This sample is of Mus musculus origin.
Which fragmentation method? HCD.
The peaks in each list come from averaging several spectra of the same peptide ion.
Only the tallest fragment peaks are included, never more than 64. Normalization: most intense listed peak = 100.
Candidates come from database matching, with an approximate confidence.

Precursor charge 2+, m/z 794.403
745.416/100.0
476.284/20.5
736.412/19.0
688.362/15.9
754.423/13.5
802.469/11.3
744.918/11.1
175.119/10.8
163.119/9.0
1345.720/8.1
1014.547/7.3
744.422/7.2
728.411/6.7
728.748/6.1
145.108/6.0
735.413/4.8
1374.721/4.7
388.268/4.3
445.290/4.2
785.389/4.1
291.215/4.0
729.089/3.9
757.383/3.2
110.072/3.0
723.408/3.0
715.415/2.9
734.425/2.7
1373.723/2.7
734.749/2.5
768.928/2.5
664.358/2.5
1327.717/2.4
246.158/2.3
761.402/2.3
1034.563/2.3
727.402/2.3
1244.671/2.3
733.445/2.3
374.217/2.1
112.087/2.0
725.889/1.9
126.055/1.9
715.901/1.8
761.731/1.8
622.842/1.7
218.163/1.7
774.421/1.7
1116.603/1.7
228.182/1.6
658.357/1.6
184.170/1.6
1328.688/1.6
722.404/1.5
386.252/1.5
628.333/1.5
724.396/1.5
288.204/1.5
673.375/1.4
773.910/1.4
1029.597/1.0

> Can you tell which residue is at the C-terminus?
Residue: arginine (R).

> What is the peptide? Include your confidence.
[iTRAQ4plex]-TQSK[iTRAQ4plex]S[Phospho]PDSTLR
Assignment confidence: 99%
Other candidates: -

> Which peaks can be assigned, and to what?
175.12,y1
288.20,y2
476.28,y4
688.36,y6
246.16,b1
374.22,b2
733.45,b4
757.38,y7-H3PO4
1116.60,y9-H3PO4
1244.67,y10-H3PO4
622.84,y10-H3PO4^2
802.47,b5-H3PO4
1014.55,b7-H3PO4
658.36,b10-H3PO4^2
218.16,a1
745.42,parent-H3PO4^2
785.39,parent-H2O^2
112.09,R-NH3 immonium
145.11,intact tag